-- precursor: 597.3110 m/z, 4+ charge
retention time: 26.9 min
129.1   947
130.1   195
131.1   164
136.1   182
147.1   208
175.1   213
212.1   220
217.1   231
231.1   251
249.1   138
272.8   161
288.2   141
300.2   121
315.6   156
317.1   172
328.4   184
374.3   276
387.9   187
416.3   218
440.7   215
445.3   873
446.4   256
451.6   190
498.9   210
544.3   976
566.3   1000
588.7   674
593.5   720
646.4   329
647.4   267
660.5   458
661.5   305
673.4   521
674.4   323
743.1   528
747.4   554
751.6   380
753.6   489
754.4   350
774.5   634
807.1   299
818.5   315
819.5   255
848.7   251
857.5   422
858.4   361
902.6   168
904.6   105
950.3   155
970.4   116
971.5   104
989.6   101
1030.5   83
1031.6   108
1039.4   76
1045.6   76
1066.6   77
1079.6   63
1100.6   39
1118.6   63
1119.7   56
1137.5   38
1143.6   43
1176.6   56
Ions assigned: 147.1 [y1 +K] | 374.3 [y3 +AR] | 445.3 [y4 +A] | 544.3 [y5 +V] | 272.8 [y5++] | 673.4 [y6 +E] | 774.5 [y7 +T] | 387.9 [y7++] | 902.6 [y8 +Q] | 1031.6 [y9 +E] | 1118.6 [y10 +S] | 1066.6 [b9] | 743.1 [b13++] | 807.1 [b14++ +Q] | 857.5 [b15++ +T] | 129.1 [y1-H2O] | 1100.6 [y10-H2O] | 753.6 [y20+++ or y14++] | 446.4 [y4 13C] | 1119.7 [y10 13C]
Candidates:
- KFSLKEFGETTSEQTEVAARK (very high)
PTMs: none
Chemical formula: C104H168N28O36
Monoisotopic mass: 2385.2176 Da
Mass error: -1.1 ppm
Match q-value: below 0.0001
From protein: Supervillin (Svil, Q8K4L3)
Position in protein: 1009-1029
Species: Mus musculus
Observed mass: 2385.215 Da

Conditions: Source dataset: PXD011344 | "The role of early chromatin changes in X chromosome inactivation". Species: Mus musculus. The study examines the order of chromatin and transcription changes during X chromosome loss of activity, induced by doxycycline-driven Xist expression in female mouse embryonic stem cells. To find HDAC3 interaction partners, anti-FLAG immunoprecipitations from endogenously 3xFLAG-tagged HDAC3 cells were compared with untagged parental cells by label-free mass spectrometry, in five replicates each. Sample details: strain: TX1072 female embryonic stem cell line or derived clone; material: embryonic stem cell nuclear extract; extract: anti-FLAG immunoprecipitation, on-bead digest. Cleavage enzyme: trypsin. Spectra from Orbitrap Fusion, fragmentation method HCD. Fragment tolerance: 0.5 m/z.